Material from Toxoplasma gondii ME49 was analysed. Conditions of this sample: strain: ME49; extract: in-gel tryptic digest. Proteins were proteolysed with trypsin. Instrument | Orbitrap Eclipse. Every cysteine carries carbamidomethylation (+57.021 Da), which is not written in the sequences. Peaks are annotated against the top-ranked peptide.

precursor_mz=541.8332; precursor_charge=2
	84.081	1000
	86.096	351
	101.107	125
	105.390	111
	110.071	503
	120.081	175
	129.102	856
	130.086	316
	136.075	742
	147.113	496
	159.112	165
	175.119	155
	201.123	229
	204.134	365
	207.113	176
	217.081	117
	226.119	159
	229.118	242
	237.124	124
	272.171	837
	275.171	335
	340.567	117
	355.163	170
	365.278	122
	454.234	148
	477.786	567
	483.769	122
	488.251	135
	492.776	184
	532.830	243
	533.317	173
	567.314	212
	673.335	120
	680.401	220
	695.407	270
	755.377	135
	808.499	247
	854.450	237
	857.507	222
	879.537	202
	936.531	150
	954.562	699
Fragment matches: y1 = 147.113; y2 = 204.134; y3 = 275.171; y8 = 857.507; y9 = 954.562; y9^2 = 477.786; b6 = 695.407; b7 = 808.499; b8 = 879.537; y1-18 = 129.102; y1-17 = 130.086; a1 = 101.107; precursor-18^2 = 532.830; precursor-17^2 = 533.317; int(PQE) = 355.163; int(PQEVL) = 567.314; int(PQEVLI) = 680.401; K-17 immonium = 84.081; L/I immonium = 86.096
ID: KPQEVLIAGK (0.99)
Calculated mass: 1081.6495 Da; Error: +2.1 ppm; Cleavages seen: 6 of 9; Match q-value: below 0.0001; Protein match: Fatty acyl-CoA desaturase, putative (TGME49_238950, S8F4W5); Location: 489-498; Organism: Toxoplasma gondii; Stretches of unproven order: Q3-L6